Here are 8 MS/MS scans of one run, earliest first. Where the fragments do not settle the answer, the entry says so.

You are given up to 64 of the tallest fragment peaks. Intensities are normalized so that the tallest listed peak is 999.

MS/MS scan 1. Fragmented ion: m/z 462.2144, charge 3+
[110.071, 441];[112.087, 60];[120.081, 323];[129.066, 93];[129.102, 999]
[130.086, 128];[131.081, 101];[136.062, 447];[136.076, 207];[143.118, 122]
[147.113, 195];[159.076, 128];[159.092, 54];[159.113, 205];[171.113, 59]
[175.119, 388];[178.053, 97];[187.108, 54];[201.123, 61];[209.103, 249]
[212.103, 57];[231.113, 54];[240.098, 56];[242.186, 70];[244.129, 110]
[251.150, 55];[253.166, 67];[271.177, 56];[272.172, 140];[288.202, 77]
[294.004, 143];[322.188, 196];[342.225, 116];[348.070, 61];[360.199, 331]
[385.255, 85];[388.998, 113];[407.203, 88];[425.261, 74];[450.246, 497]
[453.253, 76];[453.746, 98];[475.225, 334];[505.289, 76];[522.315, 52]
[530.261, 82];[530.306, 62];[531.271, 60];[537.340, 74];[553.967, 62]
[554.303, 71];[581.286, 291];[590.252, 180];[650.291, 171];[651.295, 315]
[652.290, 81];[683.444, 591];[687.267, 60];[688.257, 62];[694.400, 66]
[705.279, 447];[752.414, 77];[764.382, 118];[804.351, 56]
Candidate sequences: {"AHIQMVN(deam)DN(deam)GQR": "99%"}
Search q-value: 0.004 | Order taken from the database: A1-H2, G10-Q11
Ion assignments: 110.071 (imm. H); 112.087 (imm. R-NH3); 175.119 (y(1)+); 209.103 (b(2)+); 322.188 (b(3)+); 360.199 (y(3)+); 450.246 (b(4)+); 475.225 (y(4)+); 581.286 (b(5)+); 590.252 (y(5)+); 687.267 (y(6)-H2O+); 688.257 (y(6)-NH3+); 705.279 (y(6)+); 804.351 (y(7)+)

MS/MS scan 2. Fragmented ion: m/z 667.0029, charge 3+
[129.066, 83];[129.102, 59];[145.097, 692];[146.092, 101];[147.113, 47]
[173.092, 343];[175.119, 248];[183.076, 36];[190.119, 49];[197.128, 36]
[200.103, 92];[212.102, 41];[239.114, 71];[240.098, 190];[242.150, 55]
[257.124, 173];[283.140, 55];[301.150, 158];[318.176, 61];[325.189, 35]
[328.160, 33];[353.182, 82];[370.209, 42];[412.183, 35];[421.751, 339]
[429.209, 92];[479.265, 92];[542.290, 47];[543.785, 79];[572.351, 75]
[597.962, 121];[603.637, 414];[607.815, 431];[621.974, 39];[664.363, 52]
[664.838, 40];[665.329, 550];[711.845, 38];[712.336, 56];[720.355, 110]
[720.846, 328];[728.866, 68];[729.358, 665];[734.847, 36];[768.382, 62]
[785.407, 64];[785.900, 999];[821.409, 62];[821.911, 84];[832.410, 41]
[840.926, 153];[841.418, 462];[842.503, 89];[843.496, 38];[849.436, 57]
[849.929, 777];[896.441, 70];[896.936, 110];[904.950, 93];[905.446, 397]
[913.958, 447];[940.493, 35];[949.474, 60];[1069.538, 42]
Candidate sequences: {"TAQQLQN(deam)QQ(deam)DNRGNIIR": "90%"}
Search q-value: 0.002 | Order taken from the database: N11-R12, G13-I16
Ion assignments: 145.097 (a(2)+); 173.092 (b(2)+); 175.119 (y(1)+); 200.103 (int(AQ)); 242.150 (int(QL)); 257.124 (int(QQ)); 283.140 (b(3)-H2O+); 301.150 (b(3)+); 328.160 (int(AQQ)); 370.209 (int(QQL)); 412.183 (b(4)-NH3+); 421.751 (y(7)++); 429.209 (b(4)+); 479.265 (y(8)++); 542.290 (b(5)+); 543.785 (y(9)++); 572.351 (y(5)+); 607.815 (y(10)++); 665.329 (y(11)++); 720.355 (y(12)-H2O++); 720.846 (y(12)-NH3++); 729.358 (y(12)++); 785.900 (y(13)++); 840.926 (y(14)-H2O++); 841.418 (y(14)-NH3++); 849.929 (y(14)++); 904.950 (y(15)-H2O++); 905.446 (y(15)-NH3++); 913.958 (y(15)++); 940.493 (y(8)-NH3+); 949.474 (y(16)++); 1069.538 (y(9)-NH3+)

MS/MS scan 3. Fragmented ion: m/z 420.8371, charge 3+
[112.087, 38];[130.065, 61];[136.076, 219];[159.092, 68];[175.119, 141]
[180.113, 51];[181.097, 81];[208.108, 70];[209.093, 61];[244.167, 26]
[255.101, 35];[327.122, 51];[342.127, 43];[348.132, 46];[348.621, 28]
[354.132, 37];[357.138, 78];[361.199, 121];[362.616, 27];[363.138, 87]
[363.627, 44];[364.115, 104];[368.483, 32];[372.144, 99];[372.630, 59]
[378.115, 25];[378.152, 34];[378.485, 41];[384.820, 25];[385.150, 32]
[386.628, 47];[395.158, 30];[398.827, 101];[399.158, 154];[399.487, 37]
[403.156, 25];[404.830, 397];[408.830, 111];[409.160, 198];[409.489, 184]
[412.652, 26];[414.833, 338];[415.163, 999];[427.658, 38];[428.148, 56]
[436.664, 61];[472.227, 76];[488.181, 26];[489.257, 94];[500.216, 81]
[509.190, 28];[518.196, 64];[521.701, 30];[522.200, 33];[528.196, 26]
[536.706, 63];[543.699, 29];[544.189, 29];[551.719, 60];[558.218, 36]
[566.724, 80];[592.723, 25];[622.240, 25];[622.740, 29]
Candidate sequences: {"QPYESEQWR + a calcium ion in place of two protons (+37.947 Da) (site open)": "90%"}
Ion assignments: 112.087 (imm. R-NH3); 136.076 (imm. Y); 159.092 (imm. W); 175.119 (y(1)+); 208.108 (b(2)-H2O+); 209.093 (b(2)-NH3+); 361.199 (y(2)+); 378.152 (y(8)+++); 378.485 (y(8)+++ isotope); 414.833 (prec-H2O+++); 415.163 (prec-NH3+++); 427.658 (y(6)-H2O++); 428.148 (y(6)-NH3++); 436.664 (y(6)++); 472.227 (y(3)-NH3+); 489.257 (y(3)+); 509.190 (y(7)-H2O++); 518.196 (y(7)++); 566.724 (y(8)++)

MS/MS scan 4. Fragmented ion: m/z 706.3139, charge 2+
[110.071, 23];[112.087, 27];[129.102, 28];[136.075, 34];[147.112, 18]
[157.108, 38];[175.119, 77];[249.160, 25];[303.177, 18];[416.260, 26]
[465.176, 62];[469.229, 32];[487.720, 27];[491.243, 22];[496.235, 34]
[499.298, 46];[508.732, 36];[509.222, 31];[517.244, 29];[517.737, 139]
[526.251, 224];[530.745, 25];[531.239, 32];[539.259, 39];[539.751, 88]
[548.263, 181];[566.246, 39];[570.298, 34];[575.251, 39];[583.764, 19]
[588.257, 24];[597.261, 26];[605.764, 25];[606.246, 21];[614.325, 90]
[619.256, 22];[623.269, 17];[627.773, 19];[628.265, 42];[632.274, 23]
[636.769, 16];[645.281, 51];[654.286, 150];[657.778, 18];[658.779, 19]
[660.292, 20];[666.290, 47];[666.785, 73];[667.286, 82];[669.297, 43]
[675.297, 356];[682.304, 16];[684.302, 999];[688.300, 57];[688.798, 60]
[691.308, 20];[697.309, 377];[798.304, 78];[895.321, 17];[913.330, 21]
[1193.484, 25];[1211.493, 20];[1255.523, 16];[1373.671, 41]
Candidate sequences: no peptide assigned

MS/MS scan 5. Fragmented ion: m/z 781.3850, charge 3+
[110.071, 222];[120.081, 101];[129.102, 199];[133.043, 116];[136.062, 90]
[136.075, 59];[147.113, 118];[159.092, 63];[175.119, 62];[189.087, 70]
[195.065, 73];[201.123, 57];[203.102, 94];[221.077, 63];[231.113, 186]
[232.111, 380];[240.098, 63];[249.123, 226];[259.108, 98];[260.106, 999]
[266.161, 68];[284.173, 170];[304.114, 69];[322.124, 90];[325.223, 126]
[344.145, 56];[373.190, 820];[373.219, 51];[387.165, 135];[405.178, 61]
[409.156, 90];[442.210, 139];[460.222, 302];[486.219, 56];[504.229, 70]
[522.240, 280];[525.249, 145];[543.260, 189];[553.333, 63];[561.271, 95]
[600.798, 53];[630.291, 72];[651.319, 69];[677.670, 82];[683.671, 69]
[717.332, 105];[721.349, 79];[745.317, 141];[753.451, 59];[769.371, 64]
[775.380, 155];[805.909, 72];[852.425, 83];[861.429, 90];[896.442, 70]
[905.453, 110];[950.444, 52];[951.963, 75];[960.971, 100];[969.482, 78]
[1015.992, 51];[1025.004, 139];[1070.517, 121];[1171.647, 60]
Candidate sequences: {"EFQQAQHLK(hex)AC(cam)QQWLHK": "35%", "something else": "65%"}
Ion assignments: 110.071 (imm. H); 120.081 (imm. F); 129.102 (y(1)-H2O+); 133.043 (imm. C(cam)); 147.113 (y(1)+); 159.092 (imm. W); 249.123 (a(2)+); 259.108 (b(2)-H2O+); 266.161 (y(2)-H2O+); 284.173 (y(2)+); 387.165 (b(3)-H2O+); 405.178 (b(3)+); 775.380 (prec-H2O+++); 805.909 (y(11)++); 861.429 (y(12)-NH3++); 905.453 (y(13)++); 960.971 (y(14)-NH3++); 969.482 (y(14)++); 1025.004 (y(15)-NH3++); 1070.517 (y(8)+)

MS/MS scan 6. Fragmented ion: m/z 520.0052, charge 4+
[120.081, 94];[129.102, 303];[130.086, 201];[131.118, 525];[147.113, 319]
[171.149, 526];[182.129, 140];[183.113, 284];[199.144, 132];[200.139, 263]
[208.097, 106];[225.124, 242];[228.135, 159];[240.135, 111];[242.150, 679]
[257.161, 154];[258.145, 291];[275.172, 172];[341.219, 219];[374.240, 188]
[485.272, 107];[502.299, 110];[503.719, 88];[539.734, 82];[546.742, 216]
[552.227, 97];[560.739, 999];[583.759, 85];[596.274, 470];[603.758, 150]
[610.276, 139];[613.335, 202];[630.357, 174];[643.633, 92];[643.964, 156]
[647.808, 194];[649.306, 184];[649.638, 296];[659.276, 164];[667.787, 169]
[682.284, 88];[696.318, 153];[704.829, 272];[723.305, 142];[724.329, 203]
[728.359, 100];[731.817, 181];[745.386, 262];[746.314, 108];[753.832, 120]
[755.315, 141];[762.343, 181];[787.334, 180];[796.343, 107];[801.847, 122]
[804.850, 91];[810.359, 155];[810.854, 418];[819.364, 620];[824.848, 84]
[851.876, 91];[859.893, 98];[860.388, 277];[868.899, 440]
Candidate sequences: no confident match

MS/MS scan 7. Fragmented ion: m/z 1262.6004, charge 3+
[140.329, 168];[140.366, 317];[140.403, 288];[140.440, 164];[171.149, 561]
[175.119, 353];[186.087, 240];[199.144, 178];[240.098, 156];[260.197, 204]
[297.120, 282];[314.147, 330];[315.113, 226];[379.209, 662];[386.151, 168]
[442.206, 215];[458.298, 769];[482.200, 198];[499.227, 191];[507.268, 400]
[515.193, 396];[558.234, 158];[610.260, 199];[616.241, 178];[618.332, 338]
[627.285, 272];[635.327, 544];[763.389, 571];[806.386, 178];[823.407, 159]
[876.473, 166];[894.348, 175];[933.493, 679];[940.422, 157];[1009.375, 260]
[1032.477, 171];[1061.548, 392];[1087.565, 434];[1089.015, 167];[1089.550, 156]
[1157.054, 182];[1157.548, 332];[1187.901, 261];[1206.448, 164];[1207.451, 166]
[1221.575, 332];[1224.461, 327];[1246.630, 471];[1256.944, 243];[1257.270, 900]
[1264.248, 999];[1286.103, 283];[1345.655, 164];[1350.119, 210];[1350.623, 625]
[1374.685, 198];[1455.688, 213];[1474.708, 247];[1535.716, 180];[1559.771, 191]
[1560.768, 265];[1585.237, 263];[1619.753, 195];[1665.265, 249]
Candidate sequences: {"PQ(deam)SPQQRPPLLQQC(cam)C(cam)NELHQEEPLC(cam)VC(cam)PTLK": "25%", "PQSPQ(deam)QRPPLLQQC(cam)C(cam)NELHQEEPLC(cam)VC(cam)PTLK": "15%", "PQSPQQ(deam)RPPLLQQC(cam)C(cam)NELHQEEPLC(cam)VC(cam)PTLK": "10%", "something else": "50%"}
Ion assignments (best match): 260.197 (y(2)+); 458.298 (y(4)+); 618.332 (y(5)+); 806.386 (b(7)-NH3+); 823.407 (b(7)+); 1087.565 (y(9)+); 1157.054 (b(19)++); 1157.548 (b(19)++ isotope); 1345.655 (y(11)+); 1350.119 (b(22)++); 1350.623 (b(22)++ isotope); 1455.688 (y(12)-H2O+)

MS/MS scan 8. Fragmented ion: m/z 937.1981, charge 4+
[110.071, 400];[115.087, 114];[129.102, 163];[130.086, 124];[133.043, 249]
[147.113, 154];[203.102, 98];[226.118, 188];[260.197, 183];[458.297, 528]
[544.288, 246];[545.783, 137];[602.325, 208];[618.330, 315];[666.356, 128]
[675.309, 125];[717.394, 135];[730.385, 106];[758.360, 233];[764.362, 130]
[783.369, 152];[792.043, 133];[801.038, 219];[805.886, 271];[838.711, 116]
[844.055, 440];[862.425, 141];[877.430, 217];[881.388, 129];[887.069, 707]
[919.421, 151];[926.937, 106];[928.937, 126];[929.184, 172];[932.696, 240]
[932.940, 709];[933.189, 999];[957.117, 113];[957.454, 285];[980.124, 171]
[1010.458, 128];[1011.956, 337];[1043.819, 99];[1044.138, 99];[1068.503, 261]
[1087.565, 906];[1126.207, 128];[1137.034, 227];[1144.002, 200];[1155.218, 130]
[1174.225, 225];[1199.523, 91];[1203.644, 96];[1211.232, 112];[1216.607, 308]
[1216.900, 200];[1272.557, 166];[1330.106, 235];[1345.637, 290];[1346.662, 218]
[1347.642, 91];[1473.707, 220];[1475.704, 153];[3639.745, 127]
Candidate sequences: {"SQ(deam)GPQQRPPLLQQC(cam)C(cam)NELHQEEPLC(cam)VC(cam)PTLK": "50%", "SQGPQ(deam)QRPPLLQQC(cam)C(cam)NELHQEEPLC(cam)VC(cam)PTLK": "25%", "SQGPQQ(deam)RPPLLQQC(cam)C(cam)NELHQEEPLC(cam)VC(cam)PTLK": "25%"}
Ion assignments (best match): 110.071 (imm. H); 129.102 (y(1)-H2O+); 130.086 (y(1)-NH3+); 133.043 (imm. C(cam)); 147.113 (y(1)+); 226.118 (int(PQ)); 260.197 (y(2)+); 458.297 (y(4)+); 544.288 (y(9)++); 545.783 (b(10)++); 602.325 (b(11)++); 618.330 (y(5)+); 666.356 (b(12)++); 717.394 (y(6)+); 730.385 (b(13)++); 758.360 (b(19)+++); 783.369 (b(7)+); 801.038 (b(20)+++); 805.886 (y(13)++); 844.055 (b(21)+++); 862.425 (y(14)++); 877.430 (y(7)+); 887.069 (b(22)+++); 919.421 (b(23)+++); 926.937 (y(15)++); 932.696 (prec-H2O++++); 932.940 (prec-NH3++++); 933.189 (prec-NH3++++ isotope); 957.117 (b(24)+++); 957.454 (b(24)+++ isotope); 1010.458 (b(25)+++); 1011.956 (b(17)++); 1068.503 (b(18)++); 1087.565 (y(9)+); 1137.034 (b(19)++); 1144.002 (y(18)++); 1199.523 (y(19)-NH3++); 1203.644 (b(11)+); 1216.607 (y(10)+); 1330.106 (b(22)++); 1345.637 (y(11)+); 1473.707 (y(12)+)

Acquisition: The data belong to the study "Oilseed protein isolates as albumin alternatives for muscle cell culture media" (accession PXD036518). Alkaline extraction (pH 12.5), acid precipitation (pH 4.5), resolubilization at pH 7.2, 3 kDa ultrafiltration; DTT/IAA, S-trap trypsin digestion; nanoLC C18 100-min gradient, Orbitrap Exploris 480 DDA. Experimental condition: organism: Brassica napus; material: rapeseed protein isolate; extract: alkaline extraction, acid precipitation, soluble at pH 7.2, ultrafiltration 3 kDa. The sample was digested using trypsin. The mass spectrometer used was Orbitrap Exploris 480, with HCD as the fragmentation method.